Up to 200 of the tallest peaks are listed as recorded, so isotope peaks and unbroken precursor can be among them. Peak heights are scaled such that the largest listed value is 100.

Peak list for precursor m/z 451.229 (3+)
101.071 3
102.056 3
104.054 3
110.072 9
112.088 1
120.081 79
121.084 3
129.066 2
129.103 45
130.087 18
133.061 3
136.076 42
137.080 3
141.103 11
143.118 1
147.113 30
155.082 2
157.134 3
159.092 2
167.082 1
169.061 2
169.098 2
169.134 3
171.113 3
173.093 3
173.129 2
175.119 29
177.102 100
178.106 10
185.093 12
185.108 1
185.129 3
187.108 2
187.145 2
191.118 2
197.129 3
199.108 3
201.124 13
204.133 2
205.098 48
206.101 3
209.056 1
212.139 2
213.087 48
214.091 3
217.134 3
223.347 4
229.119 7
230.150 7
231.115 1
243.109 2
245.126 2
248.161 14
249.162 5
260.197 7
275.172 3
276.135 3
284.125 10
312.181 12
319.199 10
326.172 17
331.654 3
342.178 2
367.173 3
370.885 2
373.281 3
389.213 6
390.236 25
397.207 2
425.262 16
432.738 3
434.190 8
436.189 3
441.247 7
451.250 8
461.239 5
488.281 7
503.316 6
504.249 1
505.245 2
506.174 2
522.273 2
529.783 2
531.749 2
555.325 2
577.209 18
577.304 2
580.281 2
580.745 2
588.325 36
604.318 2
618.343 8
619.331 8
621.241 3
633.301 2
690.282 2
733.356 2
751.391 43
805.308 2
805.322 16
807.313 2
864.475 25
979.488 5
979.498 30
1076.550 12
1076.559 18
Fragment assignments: 175.119 = y1 +R, 312.181 = y2 +H, 425.262 = y3 +L, 588.325 = y4 +Y, 751.391 = y5 +Y, 864.475 = y6 +L, 432.738 = y6^2, 979.498 = y7 +D, 1076.550 = y8 +P, 205.098 = b2 +GF, 276.135 = b3 +A, 580.281 = b10-18^2, 177.102 = a2, 141.103 = int AP-28, 169.098 = int AP, 185.093 = int PD-28, 201.124 = int DL-28, 213.087 = int PD, 229.119 = int DL, 284.125 = int APD, 326.172 = int PDL, 397.207 = int APDL, 110.072 = immonium H, 112.088 = immonium R-17, 120.081 = immonium F, 136.076 = immonium Y, 121.084 = immonium F 13C, 137.080 = immonium Y 13C, 178.106 = a2 13C, 206.101 = b2 13C, 214.091 = int PD 13C
Call: GFAPDLYYLHR
Estimated confidence: probable, 90%
Intensity explained: 62% | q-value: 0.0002 | Cleavage: one end was not made by the enzyme | Order not fixed by the main ion series: G1-F2

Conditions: Sample from Verticillium dahliae JR2. The sample: strain: JR2; material: mycelium; medium: simulated xylem medium; time: 2 days; extract: GFP pull-down eluate. The digest was prepared with trypsin. These spectra were measured on Q Exactive HF. Processing: isotope clusters collapsed and converted to charge 1; other peaks left as measured.